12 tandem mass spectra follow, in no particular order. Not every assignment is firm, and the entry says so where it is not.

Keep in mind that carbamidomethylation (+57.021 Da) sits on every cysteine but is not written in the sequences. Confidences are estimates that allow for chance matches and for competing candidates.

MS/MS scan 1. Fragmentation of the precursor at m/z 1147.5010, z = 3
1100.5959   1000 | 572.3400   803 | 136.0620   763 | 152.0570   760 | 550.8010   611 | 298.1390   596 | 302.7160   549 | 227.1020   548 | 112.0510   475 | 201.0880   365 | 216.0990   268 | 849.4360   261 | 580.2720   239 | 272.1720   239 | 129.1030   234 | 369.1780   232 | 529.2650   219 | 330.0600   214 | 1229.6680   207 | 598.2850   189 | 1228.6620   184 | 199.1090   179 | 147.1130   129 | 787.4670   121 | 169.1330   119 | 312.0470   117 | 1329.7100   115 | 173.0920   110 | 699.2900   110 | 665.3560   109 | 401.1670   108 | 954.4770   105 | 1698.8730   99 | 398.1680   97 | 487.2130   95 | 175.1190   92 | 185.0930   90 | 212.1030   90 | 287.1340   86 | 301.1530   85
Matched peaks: no assignments
ID: no peptide assigned

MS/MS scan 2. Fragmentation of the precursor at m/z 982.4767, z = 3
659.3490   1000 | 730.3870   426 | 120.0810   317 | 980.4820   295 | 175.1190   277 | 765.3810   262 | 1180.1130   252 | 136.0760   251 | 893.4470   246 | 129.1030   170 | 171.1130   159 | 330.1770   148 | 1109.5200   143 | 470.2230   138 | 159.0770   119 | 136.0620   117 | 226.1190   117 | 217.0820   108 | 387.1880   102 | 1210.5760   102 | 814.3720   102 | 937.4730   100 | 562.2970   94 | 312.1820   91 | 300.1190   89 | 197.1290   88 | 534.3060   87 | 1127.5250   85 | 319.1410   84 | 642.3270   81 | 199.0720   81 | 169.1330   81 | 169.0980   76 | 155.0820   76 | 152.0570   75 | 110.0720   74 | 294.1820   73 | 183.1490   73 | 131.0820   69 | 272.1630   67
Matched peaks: no assignments
ID: no confident match

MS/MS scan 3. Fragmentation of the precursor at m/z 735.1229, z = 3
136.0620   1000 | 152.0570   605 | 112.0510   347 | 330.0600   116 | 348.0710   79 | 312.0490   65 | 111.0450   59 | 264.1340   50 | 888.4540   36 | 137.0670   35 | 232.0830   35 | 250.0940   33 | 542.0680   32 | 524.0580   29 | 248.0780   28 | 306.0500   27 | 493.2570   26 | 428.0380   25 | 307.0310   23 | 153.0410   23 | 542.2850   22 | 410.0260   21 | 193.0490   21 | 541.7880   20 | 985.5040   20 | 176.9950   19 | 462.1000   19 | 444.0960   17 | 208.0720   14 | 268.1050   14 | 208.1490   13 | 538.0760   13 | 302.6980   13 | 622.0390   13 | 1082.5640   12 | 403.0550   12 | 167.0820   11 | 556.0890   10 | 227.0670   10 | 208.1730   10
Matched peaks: no assignments
ID: no reliable match

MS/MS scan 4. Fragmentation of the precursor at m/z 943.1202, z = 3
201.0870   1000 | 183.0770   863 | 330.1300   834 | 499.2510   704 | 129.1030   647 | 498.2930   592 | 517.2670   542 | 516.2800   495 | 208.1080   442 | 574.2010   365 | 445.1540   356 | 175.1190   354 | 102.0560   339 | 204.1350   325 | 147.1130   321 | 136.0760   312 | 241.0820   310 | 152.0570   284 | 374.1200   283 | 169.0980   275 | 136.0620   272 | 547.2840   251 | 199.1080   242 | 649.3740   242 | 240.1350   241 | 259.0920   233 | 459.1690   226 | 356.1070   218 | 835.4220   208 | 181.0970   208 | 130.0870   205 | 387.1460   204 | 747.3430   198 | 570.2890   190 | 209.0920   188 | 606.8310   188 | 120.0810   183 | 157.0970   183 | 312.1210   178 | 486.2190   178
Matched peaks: no assignments
ID: no confident match

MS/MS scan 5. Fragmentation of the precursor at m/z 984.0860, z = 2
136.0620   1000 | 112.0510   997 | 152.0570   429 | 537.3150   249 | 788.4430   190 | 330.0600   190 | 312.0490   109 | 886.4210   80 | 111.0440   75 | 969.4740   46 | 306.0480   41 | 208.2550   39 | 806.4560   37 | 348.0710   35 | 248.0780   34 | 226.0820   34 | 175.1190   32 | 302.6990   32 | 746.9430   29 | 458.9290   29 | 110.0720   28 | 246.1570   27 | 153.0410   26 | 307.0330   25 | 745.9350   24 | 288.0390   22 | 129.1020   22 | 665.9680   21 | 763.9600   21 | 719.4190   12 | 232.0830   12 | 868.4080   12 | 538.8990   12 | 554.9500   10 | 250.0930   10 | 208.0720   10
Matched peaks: no assignments
ID: unidentified

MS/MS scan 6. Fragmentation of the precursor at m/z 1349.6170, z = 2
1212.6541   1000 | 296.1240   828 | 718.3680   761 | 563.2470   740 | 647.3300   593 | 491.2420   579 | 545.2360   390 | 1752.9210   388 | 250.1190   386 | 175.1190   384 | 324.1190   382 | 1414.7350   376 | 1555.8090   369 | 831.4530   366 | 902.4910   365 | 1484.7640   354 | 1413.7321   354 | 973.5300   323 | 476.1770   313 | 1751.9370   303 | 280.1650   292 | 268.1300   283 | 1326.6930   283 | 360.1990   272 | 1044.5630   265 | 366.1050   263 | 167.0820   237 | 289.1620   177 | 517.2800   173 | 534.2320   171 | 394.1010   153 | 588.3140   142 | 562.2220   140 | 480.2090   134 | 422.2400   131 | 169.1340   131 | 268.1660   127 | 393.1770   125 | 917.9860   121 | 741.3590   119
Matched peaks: no assignments
ID: no reliable match

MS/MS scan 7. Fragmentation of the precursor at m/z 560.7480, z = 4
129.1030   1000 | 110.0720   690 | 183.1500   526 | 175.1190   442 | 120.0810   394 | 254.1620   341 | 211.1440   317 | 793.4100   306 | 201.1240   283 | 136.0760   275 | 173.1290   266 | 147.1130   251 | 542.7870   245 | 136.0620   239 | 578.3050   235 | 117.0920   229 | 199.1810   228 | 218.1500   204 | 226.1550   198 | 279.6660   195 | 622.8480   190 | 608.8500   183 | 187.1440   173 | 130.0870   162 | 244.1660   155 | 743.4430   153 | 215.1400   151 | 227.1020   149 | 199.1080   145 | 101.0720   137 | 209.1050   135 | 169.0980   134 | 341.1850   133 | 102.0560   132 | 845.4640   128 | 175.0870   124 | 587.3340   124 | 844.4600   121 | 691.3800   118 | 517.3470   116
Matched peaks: no assignments
ID: no peptide assigned

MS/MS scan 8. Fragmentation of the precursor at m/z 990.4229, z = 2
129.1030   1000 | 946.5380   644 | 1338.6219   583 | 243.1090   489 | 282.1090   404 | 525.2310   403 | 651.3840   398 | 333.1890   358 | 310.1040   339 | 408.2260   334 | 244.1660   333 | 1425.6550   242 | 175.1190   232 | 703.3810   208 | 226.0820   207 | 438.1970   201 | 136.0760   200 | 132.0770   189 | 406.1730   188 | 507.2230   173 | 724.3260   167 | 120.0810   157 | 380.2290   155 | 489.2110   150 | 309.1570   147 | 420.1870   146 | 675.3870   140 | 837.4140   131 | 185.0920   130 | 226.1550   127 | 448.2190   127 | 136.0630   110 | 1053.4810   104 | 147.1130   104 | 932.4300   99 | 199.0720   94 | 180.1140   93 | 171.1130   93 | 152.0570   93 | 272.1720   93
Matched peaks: no assignments
ID: unidentified

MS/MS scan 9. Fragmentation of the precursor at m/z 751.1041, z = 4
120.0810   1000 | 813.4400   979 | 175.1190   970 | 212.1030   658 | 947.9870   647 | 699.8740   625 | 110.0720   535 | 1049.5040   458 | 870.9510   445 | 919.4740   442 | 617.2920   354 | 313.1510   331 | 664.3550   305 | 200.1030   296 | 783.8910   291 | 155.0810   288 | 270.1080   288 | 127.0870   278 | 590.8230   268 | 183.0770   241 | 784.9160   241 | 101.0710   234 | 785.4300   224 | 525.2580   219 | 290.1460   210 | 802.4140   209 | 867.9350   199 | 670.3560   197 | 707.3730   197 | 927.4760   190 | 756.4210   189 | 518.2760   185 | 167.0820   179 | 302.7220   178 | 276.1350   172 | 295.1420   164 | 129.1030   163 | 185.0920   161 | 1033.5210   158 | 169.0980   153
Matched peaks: no assignments
ID: unidentified

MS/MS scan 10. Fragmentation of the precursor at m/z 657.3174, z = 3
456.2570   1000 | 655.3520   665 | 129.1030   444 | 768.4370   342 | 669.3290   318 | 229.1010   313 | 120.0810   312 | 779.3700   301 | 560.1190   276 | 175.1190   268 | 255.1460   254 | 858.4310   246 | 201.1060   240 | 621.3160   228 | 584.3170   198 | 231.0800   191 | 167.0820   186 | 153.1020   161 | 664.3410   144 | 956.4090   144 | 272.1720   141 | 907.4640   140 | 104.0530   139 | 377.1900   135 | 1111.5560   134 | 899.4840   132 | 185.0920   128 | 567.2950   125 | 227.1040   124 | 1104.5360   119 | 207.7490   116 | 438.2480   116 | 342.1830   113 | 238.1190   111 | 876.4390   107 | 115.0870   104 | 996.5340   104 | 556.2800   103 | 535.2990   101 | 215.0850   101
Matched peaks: 456.2570 -> y4; 655.3520 -> y6; 768.4370 -> y7; 229.1010 -> PM internal; 120.0810 -> imm(F); 175.1190 -> y1; 255.1460 -> y2-17; 201.1060 -> PM-28 internal; 621.3160 -> b6-98; 584.3170 -> y5; 167.0820 -> SP-18 internal; 153.1020 -> b2-18; 956.4090 -> b9-18; 272.1720 -> y2; 104.0530 -> imm(M); 377.1900 -> b4-98; 899.4840 -> y8; 185.0920 -> SP internal; 567.2950 -> y5-17; 1104.5360 -> b11-98; 438.2480 -> y4-18; 342.1830 -> PFP internal; 876.4390 -> b9-98; 996.5340 -> y9
ID: AVS[Phospho]HPFPASPMIAQPSPR, 85%; alternatively AVSHPFPAS[Phospho]PMIAQPSPR, 15%
Positional isomers that this scan does not fully resolve.
Molecular formula: C85H133N24O26PS
Calculated mass: 1968.9281 Da
Bond coverage: 8 of 17

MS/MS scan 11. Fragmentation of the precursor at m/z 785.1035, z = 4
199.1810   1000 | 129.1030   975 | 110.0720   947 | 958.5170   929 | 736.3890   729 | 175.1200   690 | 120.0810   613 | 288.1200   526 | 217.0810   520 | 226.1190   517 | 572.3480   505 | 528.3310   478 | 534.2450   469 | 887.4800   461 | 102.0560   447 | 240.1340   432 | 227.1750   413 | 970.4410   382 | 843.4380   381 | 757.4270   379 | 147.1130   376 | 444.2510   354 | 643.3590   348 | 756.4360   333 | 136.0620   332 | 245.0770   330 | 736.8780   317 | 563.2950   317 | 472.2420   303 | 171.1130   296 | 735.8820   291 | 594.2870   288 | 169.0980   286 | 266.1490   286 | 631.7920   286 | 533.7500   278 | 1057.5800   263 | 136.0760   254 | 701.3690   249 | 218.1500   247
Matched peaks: 199.1810 -> a2; 129.1030 -> y1-18; 958.5170 -> y8; 288.1200 -> TDA internal; 528.3310 -> y4; 887.4800 -> y7; 102.0560 -> imm(E); 240.1340 -> AAP internal; 227.1750 -> b2; 843.4380 -> y15^2; 147.1130 -> y1; 643.3590 -> y5; 756.4360 -> y6; 1057.5800 -> y9
ID: LLTDAAPS[Phospho]DDEDEGDLTQNVAMIDRPQK, 65%; alternatively LLT[Phospho]DAAPSDDEDEGDLTQNVAMIDRPQK, 25%
Positional isomers that this scan does not fully resolve.

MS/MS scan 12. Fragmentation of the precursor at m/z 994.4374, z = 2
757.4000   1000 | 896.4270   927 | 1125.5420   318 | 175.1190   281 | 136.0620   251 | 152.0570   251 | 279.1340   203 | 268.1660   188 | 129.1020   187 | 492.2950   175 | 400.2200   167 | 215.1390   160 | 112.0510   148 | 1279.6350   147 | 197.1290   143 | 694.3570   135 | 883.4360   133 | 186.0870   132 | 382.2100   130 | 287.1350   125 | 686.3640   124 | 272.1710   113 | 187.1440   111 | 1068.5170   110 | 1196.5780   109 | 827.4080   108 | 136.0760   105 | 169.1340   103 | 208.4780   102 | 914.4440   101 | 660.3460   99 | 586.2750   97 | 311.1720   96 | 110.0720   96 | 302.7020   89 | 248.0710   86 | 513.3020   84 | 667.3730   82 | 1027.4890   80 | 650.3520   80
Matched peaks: 175.1190 -> y1; 272.1710 -> y2; 586.2750 -> y5; 248.0710 -> b2
ID: SCLTSSSITAT[Phospho]AAAGPCPR, 15%; alternatively SCLTSSS[Phospho]ITATAAAGPCPR, 10%; alternatively SCLTSSSIT[Phospho]ATAAAGPCPR, 10%; alternatively SCLTSS[Phospho]SITATAAAGPCPR, 10%; alternatively other, 55%
Positional isomers that this scan does not fully resolve.

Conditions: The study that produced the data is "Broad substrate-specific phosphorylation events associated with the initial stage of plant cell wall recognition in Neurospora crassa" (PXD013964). Sample: Neurospora crassa. The proteins underwent trypsin digestion. The peptides were measured on Q Exactive.